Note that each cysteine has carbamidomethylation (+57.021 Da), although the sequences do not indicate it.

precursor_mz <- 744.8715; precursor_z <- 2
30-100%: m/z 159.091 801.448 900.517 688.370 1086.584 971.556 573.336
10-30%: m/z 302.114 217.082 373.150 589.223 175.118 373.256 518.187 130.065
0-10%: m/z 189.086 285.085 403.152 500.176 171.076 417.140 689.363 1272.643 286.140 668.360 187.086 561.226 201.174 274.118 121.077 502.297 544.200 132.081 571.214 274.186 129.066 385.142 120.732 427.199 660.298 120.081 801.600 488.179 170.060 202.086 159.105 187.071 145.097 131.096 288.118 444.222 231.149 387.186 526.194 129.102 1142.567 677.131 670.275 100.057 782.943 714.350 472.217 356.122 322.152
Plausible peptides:
1. TDWDAVIDAEVVR - 0.99
Molecular formula: C65H101N17O23
Calculated mass: 1487.7256 Da
Backbone bonds with an ion: 11 of 12
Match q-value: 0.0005
Identified fragments:
- 175.118: y1+
- 274.186: y2+
- 373.256: y3+
- 502.297: y4+
- 573.336: y5+
- 688.370: y6+
- 801.448: y7+
- 900.517: y8+
- 971.556: y9+
- 1086.584: y10+
- 1272.643: y11+
- 217.082: b2+
- 518.187: b4+
- 589.223: b5+
- 500.176: b4-H2O+
- 571.214: b5-H2O+
- 670.275: b6-H2O+
- 189.086: a2+
- 187.071: int. DA
- 274.118: int. DW-CO
- 286.140: int. DAV
- 302.114: int. DW
- 373.150: int. WDA
- 417.140: int. DWD
- 472.217: int. WDAV
- 488.179: int. DWDA
- 159.091: imm W

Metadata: organism=Physcomitrium patens. Experimental condition: material: protonema; treatment: high light; time: 1 h; mixed genotypes: wild type background (plastid roGFP2 sensor line) and gr1 knockout. Protein digestion was performed with trypsin. Spectra were recorded on Q Exactive using HCD fragmentation.